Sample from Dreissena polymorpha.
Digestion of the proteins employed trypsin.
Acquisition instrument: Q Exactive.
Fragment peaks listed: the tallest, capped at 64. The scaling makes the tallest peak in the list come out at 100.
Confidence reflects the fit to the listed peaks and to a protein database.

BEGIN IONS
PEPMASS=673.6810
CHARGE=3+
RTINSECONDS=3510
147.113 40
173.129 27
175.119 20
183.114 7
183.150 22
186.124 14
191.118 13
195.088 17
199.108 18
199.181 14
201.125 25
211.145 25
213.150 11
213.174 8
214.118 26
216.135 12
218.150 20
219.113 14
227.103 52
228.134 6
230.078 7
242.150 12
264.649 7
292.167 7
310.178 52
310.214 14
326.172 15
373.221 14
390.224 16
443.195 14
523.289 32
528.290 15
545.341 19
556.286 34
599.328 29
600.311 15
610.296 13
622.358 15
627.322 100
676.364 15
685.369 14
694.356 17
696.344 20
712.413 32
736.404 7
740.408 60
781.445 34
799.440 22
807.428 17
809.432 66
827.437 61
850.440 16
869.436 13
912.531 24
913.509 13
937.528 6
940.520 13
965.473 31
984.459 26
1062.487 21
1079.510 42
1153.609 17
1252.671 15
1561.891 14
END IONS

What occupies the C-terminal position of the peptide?
That is lysine (K).

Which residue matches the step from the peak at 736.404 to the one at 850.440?
gap=114.036; residue=asparagine (N); residue mass=114.043

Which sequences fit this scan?
DRNGLALSLNDNNVNVYK (prob. 99%)

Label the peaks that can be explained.
y1 at 147.113; y2 at 310.178; y4 at 523.289; y5 at 622.358; y6 at 736.404; y7 at 850.440; y8 at 965.473; y9 at 1079.510; b4 at 443.195; b5 at 556.286; b6 at 627.322; b7 at 740.408; b8 at 827.437; b9 at 940.520; y2-H2O at 292.167; y9-NH3 at 1062.487; b6-NH3 at 610.296; b8-H2O at 809.432; a5 at 528.290; a6 at 599.328; a7 at 712.413; a8 at 799.440; a9 at 912.531; internal LS-CO at 173.129; internal LS-H2O at 183.114; internal NV-CO at 186.124; internal LS at 201.125; internal NV at 214.118; internal LN at 228.134; internal ND at 230.078; internal GLA at 242.150

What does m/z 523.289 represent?
That peak, m/z 523.289, is y4: the last 4 residues (NVYK), charge 1+.

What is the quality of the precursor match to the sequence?
Referenced to the computed m/z of 673.6800, the error is +1.5 ppm.

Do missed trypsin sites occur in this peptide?
1: after R2.

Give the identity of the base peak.
Identity of m/z 627.322: b6 - the first 6 residues (DRNGLA), charge 1+.